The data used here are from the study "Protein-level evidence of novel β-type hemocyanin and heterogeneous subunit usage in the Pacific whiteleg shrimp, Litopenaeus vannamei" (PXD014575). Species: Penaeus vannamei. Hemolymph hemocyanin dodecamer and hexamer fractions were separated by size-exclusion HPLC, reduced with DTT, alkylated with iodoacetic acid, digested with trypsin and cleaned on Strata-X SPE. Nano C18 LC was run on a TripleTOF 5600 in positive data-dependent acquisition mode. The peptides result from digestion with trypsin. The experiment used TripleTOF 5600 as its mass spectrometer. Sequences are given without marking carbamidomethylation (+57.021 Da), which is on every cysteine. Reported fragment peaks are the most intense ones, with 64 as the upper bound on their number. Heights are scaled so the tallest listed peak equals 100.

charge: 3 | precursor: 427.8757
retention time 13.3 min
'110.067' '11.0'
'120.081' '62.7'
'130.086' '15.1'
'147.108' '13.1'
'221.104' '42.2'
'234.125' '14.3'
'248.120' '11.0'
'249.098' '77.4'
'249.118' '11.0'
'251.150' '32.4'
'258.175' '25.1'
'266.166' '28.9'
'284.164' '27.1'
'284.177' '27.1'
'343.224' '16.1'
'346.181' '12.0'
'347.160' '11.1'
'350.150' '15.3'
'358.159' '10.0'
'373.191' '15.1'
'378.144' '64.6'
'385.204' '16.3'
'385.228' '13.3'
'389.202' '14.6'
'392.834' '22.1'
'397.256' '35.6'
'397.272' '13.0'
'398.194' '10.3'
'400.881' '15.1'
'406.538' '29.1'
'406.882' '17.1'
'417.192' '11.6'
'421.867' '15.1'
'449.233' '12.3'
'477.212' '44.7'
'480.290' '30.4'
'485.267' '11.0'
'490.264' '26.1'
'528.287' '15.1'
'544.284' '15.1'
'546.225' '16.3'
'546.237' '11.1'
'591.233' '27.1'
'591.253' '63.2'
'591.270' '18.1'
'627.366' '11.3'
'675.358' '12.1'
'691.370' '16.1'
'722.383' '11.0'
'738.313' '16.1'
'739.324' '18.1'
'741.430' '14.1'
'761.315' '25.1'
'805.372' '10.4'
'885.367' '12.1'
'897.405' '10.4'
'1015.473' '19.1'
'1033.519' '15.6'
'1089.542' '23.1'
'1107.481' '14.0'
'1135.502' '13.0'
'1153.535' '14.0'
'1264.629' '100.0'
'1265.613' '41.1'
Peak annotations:
* 284.18 = y2 +HK
* 397.26 = y3 +L
* 544.28 = y4 +M[Oxidation]
* 691.37 = y5 +F
* 346.18 = y5^2
* 1033.52 = y8 +EVN
* 249.10 = b2 +[Gln->pyro-Glu]-QH
* 378.14 = b3 +E
* 477.21 = b4 +V
* 591.25 = b5 +N
* 738.31 = b6 +F
* 885.37 = b7 +M[Oxidation]
* 1135.50 = b9 +LH
* 130.09 = y1-NH3
* 627.37 = y5-CH4SO
* 1153.54 = y9-NH3
* 221.10 = a2
* 350.15 = a3
* 421.87 = precursor-H2O^3
* 120.08 = F immonium
First choice: [Gln->pyro-Glu]-QHEVNFM[Oxidation]LHK
Assignment confidence: strong, 90%
Next best: none in contention
PTMs: cyclisation to pyroglutamate on the N-terminus and oxidation on M7; Error: +6.3 ppm; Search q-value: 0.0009; From protein: Hemocyanin (C7M84_018725, A0A3R7P7W3); Location: 25-34; Taxon: Penaeus vannamei; Measured neutral mass: 1280.605 Da; Order not shown by the fragments: Q1-H2